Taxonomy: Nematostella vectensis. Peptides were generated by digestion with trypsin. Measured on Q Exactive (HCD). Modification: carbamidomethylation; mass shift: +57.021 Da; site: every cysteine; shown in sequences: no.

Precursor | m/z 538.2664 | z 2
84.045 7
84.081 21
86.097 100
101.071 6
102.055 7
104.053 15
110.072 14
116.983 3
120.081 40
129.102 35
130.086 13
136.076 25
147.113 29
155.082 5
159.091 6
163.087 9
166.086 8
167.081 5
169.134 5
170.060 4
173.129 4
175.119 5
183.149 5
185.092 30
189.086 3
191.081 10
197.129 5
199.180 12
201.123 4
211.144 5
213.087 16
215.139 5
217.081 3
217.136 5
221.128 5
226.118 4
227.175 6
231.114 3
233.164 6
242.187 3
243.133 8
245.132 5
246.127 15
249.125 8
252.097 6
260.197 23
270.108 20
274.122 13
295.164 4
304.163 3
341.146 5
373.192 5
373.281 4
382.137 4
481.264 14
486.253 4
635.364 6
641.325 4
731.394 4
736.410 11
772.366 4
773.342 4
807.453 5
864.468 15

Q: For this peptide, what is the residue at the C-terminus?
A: K, that is, lysine.

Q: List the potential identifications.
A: [+43.0058]-FLMHEDIK
Estimated confidence: probable

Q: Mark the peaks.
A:
immonium E-H2O 84.045
immonium K-NH3 84.081
immonium L/I 86.097
immonium E 102.055
immonium M 104.053
immonium H 110.072
immonium F 120.081
y1-H2O 129.102
y1-NH3 130.086
y1 147.113
a1 163.087
b1 191.081
y2-H2O 242.187
y2 260.197
b2 304.163
int. HED 382.137
y4-H2O 486.253
y5 641.325
y6 772.366

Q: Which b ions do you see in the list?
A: b1 and b2.

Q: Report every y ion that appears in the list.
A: y1, y2, y5 and y6.

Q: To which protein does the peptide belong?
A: Protein NDRG3 (NEMVEDRAFT_v1g247562, A7SUY2), residues 59 to 66.

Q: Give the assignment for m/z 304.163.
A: At m/z 304.163 the ion is b2, which denotes the first 2 residues (FL), charge 1+.